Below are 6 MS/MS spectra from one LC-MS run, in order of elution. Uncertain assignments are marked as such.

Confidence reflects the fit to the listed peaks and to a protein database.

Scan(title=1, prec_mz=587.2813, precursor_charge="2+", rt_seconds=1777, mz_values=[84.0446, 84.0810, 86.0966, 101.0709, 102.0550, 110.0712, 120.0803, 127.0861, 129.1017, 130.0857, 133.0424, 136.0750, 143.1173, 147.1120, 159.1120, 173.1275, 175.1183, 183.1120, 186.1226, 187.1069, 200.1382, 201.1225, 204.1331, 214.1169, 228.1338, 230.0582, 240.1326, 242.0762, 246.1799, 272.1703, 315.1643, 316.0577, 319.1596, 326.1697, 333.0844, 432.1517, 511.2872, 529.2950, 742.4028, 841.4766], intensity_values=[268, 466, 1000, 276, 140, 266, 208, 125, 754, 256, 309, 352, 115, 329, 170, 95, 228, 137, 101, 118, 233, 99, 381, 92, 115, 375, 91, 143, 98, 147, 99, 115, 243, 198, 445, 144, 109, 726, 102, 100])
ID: [+57.0215]-C[+57.0215]DVNVPLDGK (fair); else C[+57.0215]D[+57.0215]VNVPLDGK (speculative)
The fragments leave the site open.
Fragment matches (top candidate):
- y1, 147.1120
- y2, 204.1331
- y3, 319.1596
- y5, 529.2950
- y7, 742.4028
- y8, 841.4766
- b2, 333.0844
- b3, 432.1517
- y1-H2O, 129.1017
- y1-NH3, 130.0857
- y2-H2O, 186.1226
- y2-NH3, 187.1069
- y5-H2O, 511.2872
- int. VN, 214.1169
- int. PLD, 326.1697
- imm K-NH3, 84.0810
- imm L/I, 86.0966
- imm C(cam), 133.0424

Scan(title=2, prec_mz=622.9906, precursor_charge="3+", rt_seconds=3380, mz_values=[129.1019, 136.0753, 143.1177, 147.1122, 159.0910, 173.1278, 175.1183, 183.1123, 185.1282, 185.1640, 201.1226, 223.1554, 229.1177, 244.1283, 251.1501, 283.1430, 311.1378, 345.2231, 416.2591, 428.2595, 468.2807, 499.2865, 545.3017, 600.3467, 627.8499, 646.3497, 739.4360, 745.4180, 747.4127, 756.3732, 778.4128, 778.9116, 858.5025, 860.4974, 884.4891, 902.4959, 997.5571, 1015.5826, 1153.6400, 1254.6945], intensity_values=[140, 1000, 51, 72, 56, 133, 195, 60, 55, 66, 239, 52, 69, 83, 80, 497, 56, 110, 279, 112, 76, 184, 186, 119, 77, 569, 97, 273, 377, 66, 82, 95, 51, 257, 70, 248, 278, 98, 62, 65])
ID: FYDSVTGVHLFTAPVGR via the M+1 peak (firm)
Share of listed intensity explained: 60%
Fragment matches:
- y1, 175.1183
- y4, 428.2595
- y6, 600.3467
- y7, 747.4127
- y8, 860.4974
- y9, 997.5571
- y9 2+, 499.2865
- y11, 1153.6400
- y12, 1254.6945
- y12 2+, 627.8499
- y15 2+, 778.4128
- b2, 311.1378
- a2, 283.1430
- int. VT-CO, 173.1278
- int. VT-H2O, 183.1123
- int. VT, 201.1226
- int. HL-CO, 223.1554
- int. HL, 251.1501
- imm Y, 136.0753
- y15 2+ M+1, 778.9116

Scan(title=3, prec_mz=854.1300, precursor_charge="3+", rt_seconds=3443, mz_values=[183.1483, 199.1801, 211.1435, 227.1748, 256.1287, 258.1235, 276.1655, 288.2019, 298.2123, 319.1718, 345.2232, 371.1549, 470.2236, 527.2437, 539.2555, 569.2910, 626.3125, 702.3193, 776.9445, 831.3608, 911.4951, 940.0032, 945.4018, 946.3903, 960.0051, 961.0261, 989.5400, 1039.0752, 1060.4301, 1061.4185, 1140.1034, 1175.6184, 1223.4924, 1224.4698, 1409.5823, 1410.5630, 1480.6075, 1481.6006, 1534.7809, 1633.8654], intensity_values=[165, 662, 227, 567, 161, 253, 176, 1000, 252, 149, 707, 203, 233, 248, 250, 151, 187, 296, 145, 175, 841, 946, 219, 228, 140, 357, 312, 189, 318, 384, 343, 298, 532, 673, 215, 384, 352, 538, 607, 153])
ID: IPASDVVPGD[+57.0215]VVVLGTGDRVPGDIR (speculative)
Fragment matches:
- y2, 288.2019
- y15 2+, 776.9445
- y18 2+, 940.0032
- y19 2+, 989.5400
- y20 2+, 1039.0752
- y22 2+, 1140.1034
- y23 2+, 1175.6184
- b2, 211.1435
- b17, 1633.8654
- a2, 183.1483
- int. PAS, 256.1287
- int. VVV, 298.2123
- int. PASD, 371.1549
- int. PASDV, 470.2236
- int. PASDVV, 569.2910

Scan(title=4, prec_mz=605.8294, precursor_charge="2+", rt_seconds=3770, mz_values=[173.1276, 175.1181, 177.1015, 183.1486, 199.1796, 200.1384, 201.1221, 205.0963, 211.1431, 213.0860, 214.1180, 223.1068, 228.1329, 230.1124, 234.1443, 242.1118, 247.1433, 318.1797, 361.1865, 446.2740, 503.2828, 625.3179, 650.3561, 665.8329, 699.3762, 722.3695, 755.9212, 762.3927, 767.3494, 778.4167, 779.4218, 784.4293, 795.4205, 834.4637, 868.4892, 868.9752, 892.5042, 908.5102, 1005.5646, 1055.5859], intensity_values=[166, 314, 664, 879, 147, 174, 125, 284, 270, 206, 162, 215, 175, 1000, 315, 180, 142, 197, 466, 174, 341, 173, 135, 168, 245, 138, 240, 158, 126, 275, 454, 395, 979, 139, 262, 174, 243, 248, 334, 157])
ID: GFPIGLYLDSK via the M+1 peak (firm)
Share of listed intensity explained: 33%
Fragment matches:
- y2, 234.1443
- y5, 625.3179
- y7, 795.4205
- y8, 908.5102
- y9, 1005.5646
- y9 2+, 503.2828
- b2, 205.0963
- y6-NH3 2+, 361.1865
- a2, 177.1015

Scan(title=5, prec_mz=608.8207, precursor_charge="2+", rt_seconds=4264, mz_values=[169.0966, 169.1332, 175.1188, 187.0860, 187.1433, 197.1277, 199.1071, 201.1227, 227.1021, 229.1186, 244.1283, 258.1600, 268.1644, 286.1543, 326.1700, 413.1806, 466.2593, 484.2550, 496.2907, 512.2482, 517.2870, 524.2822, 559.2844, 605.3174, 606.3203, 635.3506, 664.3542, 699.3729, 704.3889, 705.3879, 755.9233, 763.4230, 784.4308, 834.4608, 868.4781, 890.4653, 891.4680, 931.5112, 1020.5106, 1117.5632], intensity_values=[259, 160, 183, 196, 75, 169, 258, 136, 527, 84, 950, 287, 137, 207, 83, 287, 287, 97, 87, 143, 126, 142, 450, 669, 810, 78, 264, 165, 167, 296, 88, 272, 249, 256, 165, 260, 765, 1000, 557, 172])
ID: VPEWVPWFR via the M+1 peak (firm)
Share of listed intensity explained: 33%
Fragment matches:
- y1, 175.1188
- y4, 605.3174
- y5, 704.3889
- y6, 890.4653
- b2, 197.1277
- b3, 326.1700
- b4, 512.2482
- a2, 169.1332
- a4, 484.2550
- y4 M+1, 606.3203
- y5 M+1, 705.3879
- y6 M+1, 891.4680

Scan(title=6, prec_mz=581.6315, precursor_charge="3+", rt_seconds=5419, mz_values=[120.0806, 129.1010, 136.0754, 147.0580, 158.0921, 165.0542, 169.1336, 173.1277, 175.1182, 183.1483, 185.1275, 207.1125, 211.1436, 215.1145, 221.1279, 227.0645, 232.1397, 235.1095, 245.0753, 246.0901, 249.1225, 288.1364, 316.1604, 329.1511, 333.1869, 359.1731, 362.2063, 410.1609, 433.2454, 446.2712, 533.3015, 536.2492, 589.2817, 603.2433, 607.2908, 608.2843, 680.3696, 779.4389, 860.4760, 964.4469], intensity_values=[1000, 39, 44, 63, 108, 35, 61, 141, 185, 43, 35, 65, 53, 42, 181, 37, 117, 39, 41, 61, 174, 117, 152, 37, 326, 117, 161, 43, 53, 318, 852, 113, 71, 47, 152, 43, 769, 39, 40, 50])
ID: unassigned

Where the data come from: The biological material was derived from Phaeodactylum tricornutum. The study follows the in vivo localisation of fluorescently tagged iron starvation induced proteins in the diatom Phaeodactylum tricornutum under different iron sources and iron status. A global proteomic analysis compared iron-deficient cells with iron-deficient cells exposed to the siderophore-analogue gallium-desferrichrome (Ga(III)-DFCH) to identify cellular responses to siderophores. Conditions of this sample: material: cells. enzyme=trypsin. The peptides were measured on Q Exactive Plus.